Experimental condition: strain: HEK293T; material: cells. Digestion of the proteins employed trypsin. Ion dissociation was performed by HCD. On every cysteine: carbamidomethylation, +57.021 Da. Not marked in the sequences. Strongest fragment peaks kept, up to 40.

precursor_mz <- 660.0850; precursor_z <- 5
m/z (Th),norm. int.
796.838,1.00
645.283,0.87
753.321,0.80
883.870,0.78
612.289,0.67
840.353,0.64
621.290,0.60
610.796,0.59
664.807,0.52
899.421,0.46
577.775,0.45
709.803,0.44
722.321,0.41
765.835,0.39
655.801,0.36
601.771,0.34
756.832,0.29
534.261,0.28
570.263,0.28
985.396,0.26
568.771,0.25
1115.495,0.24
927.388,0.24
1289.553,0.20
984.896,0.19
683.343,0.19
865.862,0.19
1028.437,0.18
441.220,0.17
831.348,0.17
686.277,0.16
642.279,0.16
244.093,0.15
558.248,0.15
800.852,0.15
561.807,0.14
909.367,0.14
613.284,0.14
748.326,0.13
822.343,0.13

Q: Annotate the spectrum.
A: 441.220 (y3 +HER) | 570.263 (y4 +E) | 683.343 (y5 +L) | 899.421 (y7 +SE) | 1115.495 (y9 +SE) | 558.248 (y9^2+) | 601.771 (y10^2+ +S) | 1289.553 (y11 +S) | 645.283 (y11^2+) | 709.803 (y12^2+ +E) | 753.321 (y13^2+ +S) | 796.838 (y14^2+ +S) | 840.353 (y15^2+ +S) | 883.870 (y16^2+ +S) | 927.388 (y17^2+ +S) | 984.896 (y18^2+ +N[Deamidated]) | 534.261 (b10^2+) | 577.775 (b11^2+ +S) | 621.290 (b12^2+ +S) | 664.807 (b13^2+ +S) | 722.321 (b14^2+ +N[Deamidated]) | 765.835 (b15^2+ +S) | 831.348 (y15-H2O^2+) | 568.771 (b11-H2O^2+) | 612.289 (b12-H2O^2+) | 655.801 (b13-H2O^2+) | 756.832 (b15-H2O^2+) | 985.396 (y18^2+ iso1)

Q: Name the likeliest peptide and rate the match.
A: KKPTHSEGSDSSSN[Deamidated]SSSSSESSSESELEHER [99%]

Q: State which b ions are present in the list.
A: b10, b11, b12, b13, b14 and b15.

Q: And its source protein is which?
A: NK-tumor recognition protein (NKTR, P30414), residues 190 to 220.